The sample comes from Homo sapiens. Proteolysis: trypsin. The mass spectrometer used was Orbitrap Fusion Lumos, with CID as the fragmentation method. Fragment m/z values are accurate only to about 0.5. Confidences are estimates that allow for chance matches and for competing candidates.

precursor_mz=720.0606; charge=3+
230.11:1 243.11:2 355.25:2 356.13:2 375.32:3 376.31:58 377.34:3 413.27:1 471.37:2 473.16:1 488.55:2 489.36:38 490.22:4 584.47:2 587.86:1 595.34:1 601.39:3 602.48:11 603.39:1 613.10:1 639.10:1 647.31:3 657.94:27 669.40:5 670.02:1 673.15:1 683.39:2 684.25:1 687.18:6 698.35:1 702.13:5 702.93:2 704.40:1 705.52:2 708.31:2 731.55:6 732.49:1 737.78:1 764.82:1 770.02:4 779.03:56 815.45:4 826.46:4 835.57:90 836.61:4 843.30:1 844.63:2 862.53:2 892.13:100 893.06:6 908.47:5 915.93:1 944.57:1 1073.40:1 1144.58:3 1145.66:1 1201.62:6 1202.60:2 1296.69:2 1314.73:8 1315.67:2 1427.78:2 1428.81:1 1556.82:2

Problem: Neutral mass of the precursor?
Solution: With 1.00728 as the proton mass, (m/z − 1.00728) × 3 = 2157.160 Da.

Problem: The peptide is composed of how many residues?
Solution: Residue count: 17.

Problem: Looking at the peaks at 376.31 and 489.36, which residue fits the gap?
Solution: Delta = 113.05; match: leucine or isoleucine (L/I) (residue mass 113.08).

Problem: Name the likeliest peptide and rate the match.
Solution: LLQTDDEEEAGLLELLK[+229.1629], 99%

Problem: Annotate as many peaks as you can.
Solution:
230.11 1 ?
243.11 2 ?
355.25 2 ?
356.13 2 ?
375.32 3 ?
376.31 58 y1
377.34 3 y1 isotope
413.27 1 ?
471.37 2 ?
473.16 1 ?
488.55 2 ?
489.36 38 y2
490.22 4 y2 isotope
584.47 2 y3-18
587.86 1 ?
595.34 1 ?
601.39 3 b11^2+
602.48 11 y3
603.39 1 y3 isotope
613.10 1 ?
639.10 1 ?
647.31 3 ?
657.94 27 b12^2+
669.40 5 b6-17
670.02 1 ?
673.15 1 ?
683.39 2 ?
684.25 1 ?
687.18 6 ?
698.35 1 ?
702.13 5 ?
702.93 2 ?
704.40 1 ?
705.52 2 b13-18^2+
708.31 2 ?
731.55 6 y4
732.49 1 y4 isotope
737.78 1 ?
764.82 1 ?
770.02 4 b14-18^2+
779.03 56 b14^2+
815.45 4 b7
826.46 4 b15-18^2+
835.57 90 b15^2+
836.61 4 ?
843.30 1 ?
844.63 2 ?
862.53 2 ?
892.13 100 b16^2+
893.06 6 ?
908.47 5 ?
915.93 1 ?
944.57 1 ?
1073.40 1 ?
1144.58 3 b10
1145.66 1 b10 isotope
1201.62 6 b11
1202.60 2 b11 isotope
1296.69 2 ?
1314.73 8 b12
1315.67 2 b12 isotope
1427.78 2 b13
1428.81 1 b13 isotope
1556.82 2 b14